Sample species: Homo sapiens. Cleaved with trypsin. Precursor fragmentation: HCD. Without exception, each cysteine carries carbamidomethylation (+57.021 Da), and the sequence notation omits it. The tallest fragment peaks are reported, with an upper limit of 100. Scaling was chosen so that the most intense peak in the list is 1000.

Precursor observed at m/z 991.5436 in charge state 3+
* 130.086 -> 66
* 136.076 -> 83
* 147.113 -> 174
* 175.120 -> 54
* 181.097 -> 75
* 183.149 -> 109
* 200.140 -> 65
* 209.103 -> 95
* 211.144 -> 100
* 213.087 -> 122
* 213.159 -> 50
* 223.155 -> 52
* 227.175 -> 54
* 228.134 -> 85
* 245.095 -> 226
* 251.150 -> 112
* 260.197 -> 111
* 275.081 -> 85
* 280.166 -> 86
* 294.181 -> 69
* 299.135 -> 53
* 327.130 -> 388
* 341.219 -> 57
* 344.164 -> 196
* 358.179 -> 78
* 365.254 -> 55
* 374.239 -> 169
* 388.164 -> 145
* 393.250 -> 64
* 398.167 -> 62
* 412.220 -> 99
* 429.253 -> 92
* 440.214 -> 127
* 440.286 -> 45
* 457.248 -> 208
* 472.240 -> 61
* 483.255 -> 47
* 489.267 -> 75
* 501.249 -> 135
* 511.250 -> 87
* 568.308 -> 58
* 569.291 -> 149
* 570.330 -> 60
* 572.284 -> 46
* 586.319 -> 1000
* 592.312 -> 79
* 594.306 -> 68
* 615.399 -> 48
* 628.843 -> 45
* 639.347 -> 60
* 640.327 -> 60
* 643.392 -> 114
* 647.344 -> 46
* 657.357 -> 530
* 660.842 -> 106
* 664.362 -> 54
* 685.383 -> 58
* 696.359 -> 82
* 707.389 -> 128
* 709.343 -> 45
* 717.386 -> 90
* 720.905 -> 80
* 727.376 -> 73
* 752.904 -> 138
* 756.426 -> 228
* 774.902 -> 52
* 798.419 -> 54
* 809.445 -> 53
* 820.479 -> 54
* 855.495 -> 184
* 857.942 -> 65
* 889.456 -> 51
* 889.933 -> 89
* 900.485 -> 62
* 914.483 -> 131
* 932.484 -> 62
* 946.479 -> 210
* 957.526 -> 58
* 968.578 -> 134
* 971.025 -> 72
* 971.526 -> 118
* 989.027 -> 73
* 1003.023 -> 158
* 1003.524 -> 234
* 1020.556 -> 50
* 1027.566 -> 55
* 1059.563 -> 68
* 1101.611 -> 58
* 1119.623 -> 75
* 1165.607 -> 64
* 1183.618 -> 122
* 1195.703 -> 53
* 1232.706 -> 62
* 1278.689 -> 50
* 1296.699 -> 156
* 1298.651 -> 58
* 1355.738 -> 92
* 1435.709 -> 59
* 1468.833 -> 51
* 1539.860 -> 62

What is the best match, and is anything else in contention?
IPM(ox)VLHLFDTLHALCNLLVVAPDNLK
Reliability: secure

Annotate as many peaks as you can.
130.086 (y1-NH3); 147.113 (y1); 183.149 (a2); 200.140 (int(NL-CO)); 209.103 (int(HA)); 211.144 (b2); 213.087 (int(PD)); 213.159 (int(VL)); 223.155 (int(LH-CO)); 227.175 (int(LL)); 228.134 (int(NL)); 245.095 (int(PM(ox))); 251.150 (int(LH)); 260.197 (y2); 275.081 (int(CN)); 294.181 (b3-CH4SO); 327.130 (int(PDN)); 341.219 (int(NLL)); 344.164 (int(PM(ox)V)); 358.179 (b3); 374.239 (y3); 388.164 (int(LCN)); 393.250 (b4-CH4SO); 398.167 (int(APDN)); 429.253 (a4); 440.214 (int(PDNL)); 440.286 (int(NLLV)); 457.248 (b4); 472.240 (y4-NH3); 489.267 (y4); 501.249 (int(LCNL)); 568.308 (y5-H2O); 569.291 (y5-NH3); 570.330 (b5); 586.319 (y5); 592.312 (b10^2+); 594.306 (int(PM(ox)VLH)); 639.347 (y6-H2O); 640.327 (y6-NH3); 643.392 (b6-CH4SO); 657.357 (y6); 707.389 (b6); 717.386 (b12^2+); 752.904 (b13^2+); 756.426 (y7); 809.445 (b14^2+); 820.479 (b7); 855.495 (y8); 889.456 (b15^2+); 946.479 (b16^2+); 968.578 (y9); 1003.023 (b17^2+); 1003.524 (b17^2+ iso1); 1059.563 (b18^2+); 1119.623 (b10-CH4SO); 1165.607 (b10-H2O); 1183.618 (b10); 1195.703 (y11); 1232.706 (b11-CH4SO); 1278.689 (b11-H2O); 1296.699 (b11); 1355.738 (y12); 1539.860 (y14)

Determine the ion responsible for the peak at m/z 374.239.
m/z 374.239, ion y3, the last 3 residues (NLK), charge 1+.

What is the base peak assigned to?
Peak m/z 586.319 -> y5: the last 5 residues (PDNLK), charge 1+.